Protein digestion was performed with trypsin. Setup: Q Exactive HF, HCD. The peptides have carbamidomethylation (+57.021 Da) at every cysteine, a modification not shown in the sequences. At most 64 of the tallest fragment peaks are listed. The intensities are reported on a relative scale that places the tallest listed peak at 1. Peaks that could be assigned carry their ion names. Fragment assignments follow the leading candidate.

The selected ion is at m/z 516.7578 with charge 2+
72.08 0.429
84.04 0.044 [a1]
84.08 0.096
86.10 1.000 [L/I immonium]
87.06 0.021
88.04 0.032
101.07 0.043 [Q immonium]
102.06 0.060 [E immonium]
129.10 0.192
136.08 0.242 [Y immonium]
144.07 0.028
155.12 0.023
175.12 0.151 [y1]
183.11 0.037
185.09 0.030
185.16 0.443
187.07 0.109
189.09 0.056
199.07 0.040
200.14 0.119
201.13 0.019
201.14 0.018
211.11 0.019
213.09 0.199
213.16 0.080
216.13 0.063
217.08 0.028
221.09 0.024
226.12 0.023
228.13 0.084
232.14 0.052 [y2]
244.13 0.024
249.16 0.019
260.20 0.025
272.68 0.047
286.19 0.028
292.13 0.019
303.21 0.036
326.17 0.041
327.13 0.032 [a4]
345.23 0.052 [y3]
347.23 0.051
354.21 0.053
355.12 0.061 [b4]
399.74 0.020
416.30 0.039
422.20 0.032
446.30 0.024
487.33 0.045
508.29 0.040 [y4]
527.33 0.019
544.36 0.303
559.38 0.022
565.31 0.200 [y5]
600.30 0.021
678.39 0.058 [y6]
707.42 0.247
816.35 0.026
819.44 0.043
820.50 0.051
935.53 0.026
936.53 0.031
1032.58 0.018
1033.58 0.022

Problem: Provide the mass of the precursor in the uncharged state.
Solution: 1031.501 Da, which is the difference m/z − 1.00728 multiplied by 2.

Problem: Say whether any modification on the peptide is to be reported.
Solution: Yes: cyclisation to pyroglutamate on the N-terminus.

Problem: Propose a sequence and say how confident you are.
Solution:
  (pyro)-QGGELGYIGR - 99%
Probably co-isolated: VINLDKESEPDIYGAIKR (4+, m/z 515.78): 213.16: b2; 303.21: y2; 416.30: y3; 487.33: y4; 544.36: y5; 707.42: y6; 935.53: y8; 1032.58: y9